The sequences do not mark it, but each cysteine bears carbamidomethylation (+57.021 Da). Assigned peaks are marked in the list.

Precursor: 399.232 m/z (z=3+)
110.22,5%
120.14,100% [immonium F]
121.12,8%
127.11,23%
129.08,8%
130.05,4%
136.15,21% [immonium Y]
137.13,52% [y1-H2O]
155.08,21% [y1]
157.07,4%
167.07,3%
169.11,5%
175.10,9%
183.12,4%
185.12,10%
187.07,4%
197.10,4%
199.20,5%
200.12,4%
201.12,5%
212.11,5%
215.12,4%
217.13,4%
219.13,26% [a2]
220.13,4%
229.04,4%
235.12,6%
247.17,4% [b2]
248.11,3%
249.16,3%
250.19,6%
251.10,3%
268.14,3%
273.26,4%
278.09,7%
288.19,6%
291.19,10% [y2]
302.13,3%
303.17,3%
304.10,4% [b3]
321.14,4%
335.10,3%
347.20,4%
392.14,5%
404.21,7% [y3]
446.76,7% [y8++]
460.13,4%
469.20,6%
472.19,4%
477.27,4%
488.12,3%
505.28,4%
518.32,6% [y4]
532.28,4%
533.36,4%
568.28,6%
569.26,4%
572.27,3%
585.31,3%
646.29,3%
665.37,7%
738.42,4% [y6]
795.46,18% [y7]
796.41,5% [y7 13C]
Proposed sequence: FVGPGGYNLK[+8.0142]K[+8.0142] (very strong, 99%)
Molecular formula: C44[13C]12H86N10[15N]4O14 | Calculated monoisotopic mass: 1194.6732 Da | Intensity explained: 53% | Protein match: Polyribonucleotide nucleotidyltransferase 1, mitochondrial (PNPT1, Q8TCS8) | Protein positions: 620-630 | Taxon: Homo sapiens | Observed mass: 1194.674 Da | Order not shown by the fragments: F1-V2, G6-Y7

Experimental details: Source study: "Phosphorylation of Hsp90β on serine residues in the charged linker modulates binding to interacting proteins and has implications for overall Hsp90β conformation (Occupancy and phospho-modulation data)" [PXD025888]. The biological material was derived from Homo sapiens. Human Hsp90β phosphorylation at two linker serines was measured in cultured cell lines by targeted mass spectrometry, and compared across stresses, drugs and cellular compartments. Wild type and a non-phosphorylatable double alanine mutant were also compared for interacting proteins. Recorded on Orbitrap Fusion. Low-resolution MS/MS; allow 0.5 m/z on fragment masses.